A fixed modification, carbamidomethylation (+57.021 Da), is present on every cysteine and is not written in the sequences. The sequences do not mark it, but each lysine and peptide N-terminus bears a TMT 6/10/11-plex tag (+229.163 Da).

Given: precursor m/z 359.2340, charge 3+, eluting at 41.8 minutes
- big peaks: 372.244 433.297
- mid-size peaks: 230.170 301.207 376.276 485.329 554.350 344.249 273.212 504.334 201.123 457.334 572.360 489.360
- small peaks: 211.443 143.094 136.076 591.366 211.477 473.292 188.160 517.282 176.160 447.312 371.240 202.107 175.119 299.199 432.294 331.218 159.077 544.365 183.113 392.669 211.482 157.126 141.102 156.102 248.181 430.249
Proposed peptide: AALSAGK - confident
Mods: only the fixed ones; Calculated monoisotopic mass: 1074.6803 Da; Error: -0.1 ppm; Share of listed intensity explained: 83%; Bonds covered: 6 of 6; Observed mass: 1074.680 Da; Stretches of unproven order: none
Ion assignments: 372.244 (b2) | 433.297 (y2) | 230.170 (cleaved tag) | 301.207 (b1) | 376.276 (y1) | 485.329 (b3) | 554.350 (b4-H2O) | 344.249 (a2) | 273.212 (a1) | 504.334 (y3) | 201.123 (internal-LS) | 457.334 (a3) | 572.360 (b4) | 591.366 (y4) | 159.077 (internal-SA) | 544.365 (a4) | 183.113 (internal-LS-H2O)

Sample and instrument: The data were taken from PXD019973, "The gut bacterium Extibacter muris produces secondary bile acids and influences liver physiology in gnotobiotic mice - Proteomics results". The material is from Mus musculus. Sample conditions: material: liver. The peptides come from proteins digested with trypsin. Instrument used: Q Exactive HF.